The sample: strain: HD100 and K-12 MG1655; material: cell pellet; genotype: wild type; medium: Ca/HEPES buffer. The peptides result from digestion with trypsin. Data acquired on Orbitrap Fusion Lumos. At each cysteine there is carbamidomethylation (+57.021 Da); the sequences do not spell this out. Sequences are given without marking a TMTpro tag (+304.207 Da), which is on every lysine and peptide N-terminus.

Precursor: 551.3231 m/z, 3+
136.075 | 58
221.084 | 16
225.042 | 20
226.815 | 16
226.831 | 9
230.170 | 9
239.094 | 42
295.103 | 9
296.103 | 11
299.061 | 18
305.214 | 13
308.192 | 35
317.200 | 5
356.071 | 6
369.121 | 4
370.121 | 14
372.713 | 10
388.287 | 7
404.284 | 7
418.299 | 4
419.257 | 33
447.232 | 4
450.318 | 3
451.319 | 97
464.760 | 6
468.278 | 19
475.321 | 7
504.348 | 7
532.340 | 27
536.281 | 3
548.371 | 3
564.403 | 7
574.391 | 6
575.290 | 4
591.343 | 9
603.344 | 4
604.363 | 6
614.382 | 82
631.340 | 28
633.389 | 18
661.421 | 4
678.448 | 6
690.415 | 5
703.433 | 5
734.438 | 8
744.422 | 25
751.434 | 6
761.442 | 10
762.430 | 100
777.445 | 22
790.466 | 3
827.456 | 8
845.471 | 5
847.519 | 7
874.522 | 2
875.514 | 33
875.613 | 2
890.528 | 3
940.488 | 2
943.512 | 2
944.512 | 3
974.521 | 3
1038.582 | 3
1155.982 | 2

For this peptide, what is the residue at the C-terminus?
Lysine (K).

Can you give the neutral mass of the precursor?
The value is 1650.947 Da, the product of (m/z − 1.00728) and 3.

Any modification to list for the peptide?
None.

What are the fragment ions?
immonium Y 136.075 | whole tag 305.214 | b1 419.257 | y1 451.319 | a2 504.348 | b2 532.340 | y2 614.382 | b3 633.389 | a4 734.438 | b4-H2O 744.422 | b4 762.430 | y3 777.445 | a5 847.519 | b5 875.514 | y4 890.528 | b6 1038.582

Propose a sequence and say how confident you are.
NITELYYK (confidence 0.99)

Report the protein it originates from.
Elongation factor G-binding protein C-terminal treble-clef zinc-finger domain-containing protein (Bd3676, Q6MH80), residues 145 to 152.

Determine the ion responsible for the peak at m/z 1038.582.
The peak at m/z 1038.582 is assigned to b6, which represents the first 6 residues (NITELY), charge 1+.

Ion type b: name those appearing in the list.
b1, b2, b3, b4, b5 and b6.

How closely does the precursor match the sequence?
Using the theoretical m/z of 551.3232, one obtains an error of -0.2 ppm.